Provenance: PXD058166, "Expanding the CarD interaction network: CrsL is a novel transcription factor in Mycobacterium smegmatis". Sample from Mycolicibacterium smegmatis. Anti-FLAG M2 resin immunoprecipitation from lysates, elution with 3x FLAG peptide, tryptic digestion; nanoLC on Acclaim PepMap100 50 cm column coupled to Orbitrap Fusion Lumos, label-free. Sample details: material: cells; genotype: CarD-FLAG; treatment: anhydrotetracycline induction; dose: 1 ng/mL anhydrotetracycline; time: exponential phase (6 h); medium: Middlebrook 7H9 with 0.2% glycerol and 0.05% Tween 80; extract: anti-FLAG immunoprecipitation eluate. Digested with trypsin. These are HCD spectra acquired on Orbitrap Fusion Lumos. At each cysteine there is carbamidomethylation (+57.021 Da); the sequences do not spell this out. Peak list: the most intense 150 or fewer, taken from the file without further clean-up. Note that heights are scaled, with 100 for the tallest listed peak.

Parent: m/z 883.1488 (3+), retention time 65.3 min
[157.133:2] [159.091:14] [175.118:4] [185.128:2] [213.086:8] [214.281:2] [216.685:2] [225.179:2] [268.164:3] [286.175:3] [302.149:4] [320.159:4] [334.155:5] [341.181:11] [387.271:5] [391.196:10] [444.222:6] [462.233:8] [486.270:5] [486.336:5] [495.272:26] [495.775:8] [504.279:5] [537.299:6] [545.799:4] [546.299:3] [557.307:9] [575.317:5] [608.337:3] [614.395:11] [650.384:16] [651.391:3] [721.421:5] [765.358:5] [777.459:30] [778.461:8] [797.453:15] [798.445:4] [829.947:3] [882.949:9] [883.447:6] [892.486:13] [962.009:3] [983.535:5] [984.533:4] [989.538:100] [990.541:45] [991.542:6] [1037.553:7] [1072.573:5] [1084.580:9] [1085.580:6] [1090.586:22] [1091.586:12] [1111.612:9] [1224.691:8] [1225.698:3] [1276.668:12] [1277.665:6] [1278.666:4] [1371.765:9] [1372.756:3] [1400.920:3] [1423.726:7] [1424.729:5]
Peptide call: IATFAAPDKPVIFWTPDYGAVIVR (secure)
Molecular formula: C128H191N29O32
Precursor mass error: +1.3 ppm
From protein: LGFP repeat protein (MSMEG_2739, A0QVY4)
Order taken from the database: I1-A2, F4-A5, P7-V11, G19-A20, I22-V23
Peak annotations:
157.133	a2
159.091	immonium W
175.118	y1
185.128	b2
213.086	internal PD
268.164	b3-H2O
286.175	b3
302.149	internal ATF-H2O
320.159	internal ATF
334.155	internal FW
341.181	internal PDK
387.271	y3
391.196	internal ATFA
486.270	b5-H2O
486.336	y4
495.272	y9²⁺
495.775	y9²⁺ M+1
504.279	b5
537.299	internal PDKPV
545.799	y10²⁺
546.299	y10²⁺ M+1
557.307	b6-H2O
575.317	b6
614.395	y6
650.384	internal PDKPVI
651.391	internal PDKPVI M+1
777.459	y7
778.461	y7 M+1
829.947	b15²⁺
892.486	y8
989.538	y9
990.541	y9 M+1
991.542	y9 M+2
1072.573	y19²⁺
1090.586	y10
1091.586	y10 M+1
1111.612	b11
1224.691	b12
1225.698	b12 M+1
1276.668	y11
1277.665	y11 M+1
1278.666	y11 M+2
1371.765	b13
1423.726	y12
1424.729	y12 M+1